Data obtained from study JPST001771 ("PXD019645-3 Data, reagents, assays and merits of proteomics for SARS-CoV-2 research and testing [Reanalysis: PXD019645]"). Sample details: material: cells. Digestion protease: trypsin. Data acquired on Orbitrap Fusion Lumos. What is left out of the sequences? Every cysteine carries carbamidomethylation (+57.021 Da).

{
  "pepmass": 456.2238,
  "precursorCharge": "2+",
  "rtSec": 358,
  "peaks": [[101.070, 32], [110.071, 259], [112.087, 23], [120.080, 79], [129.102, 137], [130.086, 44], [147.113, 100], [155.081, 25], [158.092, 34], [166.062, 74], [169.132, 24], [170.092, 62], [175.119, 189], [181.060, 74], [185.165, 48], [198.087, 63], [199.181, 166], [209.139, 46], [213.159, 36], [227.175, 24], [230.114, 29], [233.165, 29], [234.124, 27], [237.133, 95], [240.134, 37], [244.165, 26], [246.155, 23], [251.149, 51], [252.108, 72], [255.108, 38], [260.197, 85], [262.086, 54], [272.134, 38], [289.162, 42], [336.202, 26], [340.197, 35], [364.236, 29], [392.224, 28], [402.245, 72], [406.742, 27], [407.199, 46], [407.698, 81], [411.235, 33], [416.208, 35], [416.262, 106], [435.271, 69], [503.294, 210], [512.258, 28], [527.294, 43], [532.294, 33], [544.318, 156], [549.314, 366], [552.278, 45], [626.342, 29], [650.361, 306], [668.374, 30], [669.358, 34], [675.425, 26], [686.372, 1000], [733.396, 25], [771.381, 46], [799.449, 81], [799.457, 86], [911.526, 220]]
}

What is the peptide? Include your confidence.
{"NM[Oxidation]FTINR": "98%"}

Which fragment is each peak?
y1 175.12 | y2 289.16 | y3 402.25 | y4 503.29 | y5 650.36 | b2 262.09 | y1-NH3 158.09 | y2-NH3 272.13 | y6-CH4SO 733.40 | b2-CH4SO 198.09 | R-NH3 immonium 112.09 | F immonium 120.08

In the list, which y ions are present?
y1, y2, y3, y4 and y5.

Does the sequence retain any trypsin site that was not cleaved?
None.

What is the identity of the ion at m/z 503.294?
m/z 503.294 is assigned as y4, that is, the last 4 residues (TINR), charge 1+.